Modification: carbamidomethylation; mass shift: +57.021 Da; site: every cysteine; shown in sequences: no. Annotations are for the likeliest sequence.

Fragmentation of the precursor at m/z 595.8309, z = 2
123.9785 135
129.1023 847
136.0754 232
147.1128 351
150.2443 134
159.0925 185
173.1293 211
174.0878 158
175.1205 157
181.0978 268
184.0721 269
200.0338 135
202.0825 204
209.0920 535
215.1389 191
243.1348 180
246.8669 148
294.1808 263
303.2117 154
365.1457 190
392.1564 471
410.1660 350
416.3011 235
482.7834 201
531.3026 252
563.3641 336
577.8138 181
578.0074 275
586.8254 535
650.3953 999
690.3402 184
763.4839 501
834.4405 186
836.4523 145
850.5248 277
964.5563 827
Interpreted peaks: {"y1+": 147.1128, "y2+": 303.2117, "y3+": 416.3011, "y4+": 563.3641, "y5+": 650.3953, "y6+": 763.4839, "y7+": 850.5248, "y9+": 964.5563, "y9++": 482.7834, "y10++": 531.3026, "y1-H2O+": 129.1023, "b2-H2O+": 209.0920, "b5-H2O+": 410.1660, "precursor-H2O++": 586.8254, "internal GGS-H2O": 184.0721, "internal GGS": 202.0825}
Leading candidate: EPGGSLSFLRK
Assignment confidence: almost certain, 99%
PTMs: none | Bonds covered: 9 of 10 | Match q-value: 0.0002 | Neutral mass: 1189.647 Da

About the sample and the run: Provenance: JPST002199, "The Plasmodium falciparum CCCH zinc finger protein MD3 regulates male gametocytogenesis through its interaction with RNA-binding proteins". Digestion: trypsin. Tandem mass spectra were obtained by HCD.